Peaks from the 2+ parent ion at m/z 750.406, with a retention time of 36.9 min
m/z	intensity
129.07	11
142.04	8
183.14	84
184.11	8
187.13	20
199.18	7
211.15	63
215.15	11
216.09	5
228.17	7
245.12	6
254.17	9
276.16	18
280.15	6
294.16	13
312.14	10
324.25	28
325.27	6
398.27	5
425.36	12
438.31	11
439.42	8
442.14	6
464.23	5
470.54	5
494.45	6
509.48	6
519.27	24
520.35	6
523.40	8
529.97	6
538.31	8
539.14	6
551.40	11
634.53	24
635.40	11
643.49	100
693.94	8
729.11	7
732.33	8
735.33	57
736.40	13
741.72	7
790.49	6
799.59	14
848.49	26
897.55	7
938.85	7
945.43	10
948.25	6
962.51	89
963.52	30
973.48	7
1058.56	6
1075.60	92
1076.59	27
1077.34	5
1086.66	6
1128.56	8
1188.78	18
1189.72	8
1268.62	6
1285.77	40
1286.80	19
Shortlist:
1. ITPIINLTDNETR, probability 0.99
Elemental formula: C64H110N18O23
Backbone bonds with an ion: 9 of 12
Source protein: PP-loop domain protein (Ccel_1629, B8I2I8)
Residues: 217-229
Order not shown by the fragments: T8-D9, N10-E11, T12-R13
Explained peaks: 276.16 y2 | 519.27 y4 | 735.33 y6 | 848.49 y7 | 962.51 y8 | 1075.60 y9 | 1188.78 y10 | 1285.77 y11 | 643.49 y11(2+) | 693.94 y12(2+) | 215.15 b2 | 312.14 b3 | 425.36 b4 | 945.43 y8-NH3 | 1058.56 y9-NH3 | 1268.62 y11-NH3 | 294.16 b3-H2O | 187.13 a2 | 736.40 y6 isotope | 963.52 y8 isotope | 1076.59 y9 isotope | 1189.72 y10 isotope | 1286.80 y11 isotope

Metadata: Experimental condition: organism: Ruminiclostridium cellulolyticum + Desulfovibrio vulgaris + Methanospirillum hungatei + Methanosaeta concilii; strain: H10 + Hildenborough + JF-1 + GP6; material: cells (quad-culture cell pellet); medium: modified VM medium with 10 g/L cellulose. Cleavage enzyme: trypsin. Tandem mass spectra were obtained on LTQ Orbitrap Elite by means of HCD fragmentation. Fragments were measured at unit resolution, so match them within 0.5 m/z.